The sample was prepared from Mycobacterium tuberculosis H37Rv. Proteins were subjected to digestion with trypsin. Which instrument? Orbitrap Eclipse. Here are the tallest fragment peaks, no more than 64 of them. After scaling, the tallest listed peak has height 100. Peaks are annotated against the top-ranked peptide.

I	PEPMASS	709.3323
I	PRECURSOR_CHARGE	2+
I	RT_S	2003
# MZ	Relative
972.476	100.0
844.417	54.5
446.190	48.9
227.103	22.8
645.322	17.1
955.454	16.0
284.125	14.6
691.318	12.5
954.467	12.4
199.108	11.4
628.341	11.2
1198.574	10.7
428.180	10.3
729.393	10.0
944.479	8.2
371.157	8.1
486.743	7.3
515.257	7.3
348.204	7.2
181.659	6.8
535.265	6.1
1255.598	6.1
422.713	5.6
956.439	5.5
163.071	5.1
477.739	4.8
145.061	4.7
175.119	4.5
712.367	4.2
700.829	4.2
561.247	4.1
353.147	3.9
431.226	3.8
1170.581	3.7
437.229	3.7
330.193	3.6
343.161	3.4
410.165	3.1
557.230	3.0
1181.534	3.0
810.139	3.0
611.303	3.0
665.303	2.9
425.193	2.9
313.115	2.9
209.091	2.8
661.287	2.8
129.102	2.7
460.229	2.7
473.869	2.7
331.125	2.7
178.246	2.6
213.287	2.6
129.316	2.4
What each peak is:
m/z 145.061: y2-H2O
m/z 163.071: y2
m/z 199.108: int. PE-CO
m/z 209.091: int. PE-H2O
m/z 227.103: int. PE
m/z 284.125: int. PEG
m/z 331.125: y4-H2O
m/z 371.157: int. PEGS
m/z 422.713: b7^2
m/z 428.180: y5-H2O
m/z 446.190: y5
m/z 477.739: b8-H2O^2
m/z 486.743: b8^2
m/z 515.257: b4
m/z 535.265: b9^2
m/z 557.230: y6-NH3
m/z 628.341: b5
m/z 700.829: prec-NH3^2
m/z 712.367: b6-NH3
m/z 729.393: b6
m/z 844.417: b7
m/z 944.479: a8
m/z 954.467: b8-H2O
m/z 955.454: b8-NH3
m/z 972.476: b8
m/z 1170.581: a10
m/z 1181.534: b10-NH3
m/z 1198.574: b10
m/z 1255.598: b11
Peptide call: QRTELTDQPEGSG
ID confidence: 99%
Other contenders: nothing close
Elemental formula: C56H92N18O25
Matched intensity: 78%
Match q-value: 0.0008
Protein match: Cysteine dioxygenase (Rv1065, O53413)
Position in protein: 176-188
Measured neutral mass: 1416.650 Da